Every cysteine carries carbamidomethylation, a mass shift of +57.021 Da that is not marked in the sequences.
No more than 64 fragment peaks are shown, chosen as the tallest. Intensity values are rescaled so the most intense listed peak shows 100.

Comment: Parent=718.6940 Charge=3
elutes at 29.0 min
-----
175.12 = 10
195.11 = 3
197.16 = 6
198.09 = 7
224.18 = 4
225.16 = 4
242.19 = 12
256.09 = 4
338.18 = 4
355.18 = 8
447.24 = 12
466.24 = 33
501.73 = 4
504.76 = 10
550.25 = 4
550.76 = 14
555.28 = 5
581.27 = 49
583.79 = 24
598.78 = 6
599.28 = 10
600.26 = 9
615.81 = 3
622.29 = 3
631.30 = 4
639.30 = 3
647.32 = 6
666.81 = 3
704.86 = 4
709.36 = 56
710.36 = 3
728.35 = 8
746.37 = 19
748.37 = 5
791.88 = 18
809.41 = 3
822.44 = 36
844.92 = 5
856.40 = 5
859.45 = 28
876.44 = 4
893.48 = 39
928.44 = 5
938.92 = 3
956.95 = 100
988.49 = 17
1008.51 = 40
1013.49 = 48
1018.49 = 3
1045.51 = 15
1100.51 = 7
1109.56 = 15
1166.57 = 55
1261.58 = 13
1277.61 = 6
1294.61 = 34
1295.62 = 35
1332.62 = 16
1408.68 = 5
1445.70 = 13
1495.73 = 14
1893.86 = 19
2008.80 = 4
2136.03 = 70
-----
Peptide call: KLGGSESSLEGTDALKDQYR - 0.99
Modifications: none
Molecular formula: C90H148N26O35
Mass error: +0.1 ppm
Matched intensity: 78%
Bonds covered: 18 of 19
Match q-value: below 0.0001
Neutral mass: 2153.060 Da
Matched peaks:
-----
175.12 = 10 <y1>
195.11 = 3 <unknown>
197.16 = 6 <unknown>
198.09 = 7 <unknown>
224.18 = 4 <b2-H2O>
225.16 = 4 <b2-NH3>
242.19 = 12 <b2>
256.09 = 4 <unknown>
338.18 = 4 <y2>
355.18 = 8 <y5^2>
447.24 = 12 <y7^2>
466.24 = 33 <y3>
501.73 = 4 <unknown>
504.76 = 10 <y8^2>
550.25 = 4 <unknown>
550.76 = 14 <unknown>
555.28 = 5 <y9^2>
581.27 = 49 <y4>
583.79 = 24 <y10^2>
598.78 = 6 <unknown>
599.28 = 10 <unknown>
600.26 = 9 <unknown>
615.81 = 3 <unknown>
622.29 = 3 <b13-H2O^2>
631.30 = 4 <b13^2>
639.30 = 3 <y11-H2O^2>
647.32 = 6 <unknown>
666.81 = 3 <b14^2>
704.86 = 4 <y12^2>
709.36 = 56 <y5>
710.36 = 3 <unknown>
728.35 = 8 <b8-H2O>
746.37 = 19 <b8>
748.37 = 5 <y13^2>
791.88 = 18 <y14^2>
809.41 = 3 <unknown>
822.44 = 36 <y6>
844.92 = 5 <b17^2>
856.40 = 5 <y15^2>
859.45 = 28 <b9>
876.44 = 4 <unknown>
893.48 = 39 <y7>
928.44 = 5 <y17^2>
938.92 = 3 <unknown>
956.95 = 100 <y18^2>
988.49 = 17 <b10>
1008.51 = 40 <y8>
1013.49 = 48 <y19^2>
1018.49 = 3 <unknown>
1045.51 = 15 <b11>
1100.51 = 7 <unknown>
1109.56 = 15 <y9>
1166.57 = 55 <y10>
1261.58 = 13 <b13>
1277.61 = 6 <y11-H2O>
1294.61 = 34 <unknown>
1295.62 = 35 <y11>
1332.62 = 16 <b14>
1408.68 = 5 <y12>
1445.70 = 13 <b15>
1495.73 = 14 <y13>
1893.86 = 19 <unknown>
2008.80 = 4 <unknown>
2136.03 = 70 <unknown>
-----

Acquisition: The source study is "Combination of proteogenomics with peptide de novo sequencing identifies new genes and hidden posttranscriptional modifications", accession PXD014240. Taxon: Sordaria macrospora. Sample details: strain: R19027 (wild type); genotype: wild type; genome: PRJNA391581; material: mycelium; time: 7 days; medium: BMM liquid medium; method: trypsin digestion, pH 8. The digesting enzyme was trypsin.